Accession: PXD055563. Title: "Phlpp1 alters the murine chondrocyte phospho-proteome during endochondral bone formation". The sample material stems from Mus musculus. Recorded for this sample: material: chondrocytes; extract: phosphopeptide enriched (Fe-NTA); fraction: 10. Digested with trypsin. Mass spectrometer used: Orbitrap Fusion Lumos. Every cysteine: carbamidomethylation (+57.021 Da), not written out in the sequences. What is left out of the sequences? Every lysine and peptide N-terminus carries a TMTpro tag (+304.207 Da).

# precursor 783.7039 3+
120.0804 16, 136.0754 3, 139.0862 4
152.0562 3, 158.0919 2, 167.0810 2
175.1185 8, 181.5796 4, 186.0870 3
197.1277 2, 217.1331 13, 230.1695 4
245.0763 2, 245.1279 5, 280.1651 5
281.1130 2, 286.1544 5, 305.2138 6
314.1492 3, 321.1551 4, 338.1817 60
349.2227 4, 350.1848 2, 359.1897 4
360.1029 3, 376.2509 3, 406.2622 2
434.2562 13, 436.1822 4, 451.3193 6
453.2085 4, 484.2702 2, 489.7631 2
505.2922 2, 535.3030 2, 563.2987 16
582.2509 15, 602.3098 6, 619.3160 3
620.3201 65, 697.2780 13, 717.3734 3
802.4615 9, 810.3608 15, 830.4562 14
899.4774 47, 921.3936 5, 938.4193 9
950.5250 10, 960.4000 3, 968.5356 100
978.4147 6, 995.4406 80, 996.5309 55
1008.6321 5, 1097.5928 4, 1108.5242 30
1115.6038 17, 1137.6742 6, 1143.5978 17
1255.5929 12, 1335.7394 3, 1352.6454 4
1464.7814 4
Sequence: EEGPLS(ph)PFLGQLDEDYR
ID confidence: confident
Formula: C95[13C]7H155N22[15N]2O37P
Calculated mass: 2348.0898 Da
Error: +0.0 ppm
Explained intensity: 72%
Source protein: Zinc finger protein 318 (Znf318, Q99PP2)
Location: 241-257
Taxon: Mus musculus
Peak assignments:
175.12	y1
338.18	y2
453.21	y3
582.25	y4
697.28	y5
810.36	y6
938.42	y7
995.44	y8
1108.52	y9
1255.59	y10
1352.65	y11
434.26	b1
563.30	b2
620.32	b3
717.37	b4
830.46	b5
158.09	y1-NH3
321.16	y2-NH3
436.18	y3-NH3
921.39	y7-NH3
978.41	y8-NH3
602.31	b3-H2O
899.48	b6-H3PO4
996.53	b7-H3PO4
1143.60	b8-H3PO4
406.26	a1
535.30	a2
802.46	a5
186.09	int(GQ)
217.13	int(PF-CO)
245.08	int(DE)
245.13	int(PF)
360.10	int(DED)
120.08	Imm-F
136.08	Imm-Y
305.21	tag ion